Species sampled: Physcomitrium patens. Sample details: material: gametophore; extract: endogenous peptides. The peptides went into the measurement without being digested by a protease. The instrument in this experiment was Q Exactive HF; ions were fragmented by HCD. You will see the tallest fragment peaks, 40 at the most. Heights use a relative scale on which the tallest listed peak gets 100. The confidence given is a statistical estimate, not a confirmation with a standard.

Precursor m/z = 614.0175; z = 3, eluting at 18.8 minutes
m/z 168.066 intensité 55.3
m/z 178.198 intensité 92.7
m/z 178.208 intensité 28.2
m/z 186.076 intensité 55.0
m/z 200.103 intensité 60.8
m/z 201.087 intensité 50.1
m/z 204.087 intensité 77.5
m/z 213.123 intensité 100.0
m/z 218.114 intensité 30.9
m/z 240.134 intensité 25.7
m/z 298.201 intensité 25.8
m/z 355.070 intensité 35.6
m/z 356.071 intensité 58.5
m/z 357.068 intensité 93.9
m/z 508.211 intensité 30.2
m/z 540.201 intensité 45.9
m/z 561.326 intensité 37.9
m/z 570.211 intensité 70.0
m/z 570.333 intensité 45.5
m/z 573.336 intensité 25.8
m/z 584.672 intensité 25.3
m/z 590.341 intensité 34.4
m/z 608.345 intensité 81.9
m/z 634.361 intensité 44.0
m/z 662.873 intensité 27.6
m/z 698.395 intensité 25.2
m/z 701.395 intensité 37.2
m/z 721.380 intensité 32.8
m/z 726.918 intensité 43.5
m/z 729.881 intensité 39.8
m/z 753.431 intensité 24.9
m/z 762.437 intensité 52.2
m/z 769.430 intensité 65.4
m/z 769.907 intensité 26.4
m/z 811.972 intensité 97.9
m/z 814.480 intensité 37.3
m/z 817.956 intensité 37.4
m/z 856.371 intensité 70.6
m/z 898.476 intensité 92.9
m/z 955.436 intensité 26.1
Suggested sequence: TVRVNAGAEKLQGKAVQA [99%]
Chemical formula: C78H138N26O25 | Calculated monoisotopic mass: 1839.0326 Da | Bond coverage: 11 of 17 | Protein's organism: Physcomitrium patens | Precursor neutral mass: 1839.031 Da | Residues the ladder does not order: T1-N5, A6-G7, Q17-A18
Fragment assignments: 200.103 y2-H2O, 201.087 y2-NH3, 218.114 y2, 561.326 b11-H2O++, 570.333 b5, 573.336 y6, 608.345 prec-NH3+++, 634.361 b12++, 662.873 b13++, 698.395 b7, 701.395 y7, 726.918 b14++, 753.431 b15-H2O++, 762.437 b15++, 769.430 b8, 811.972 b16++, 814.480 y8, 898.476 b9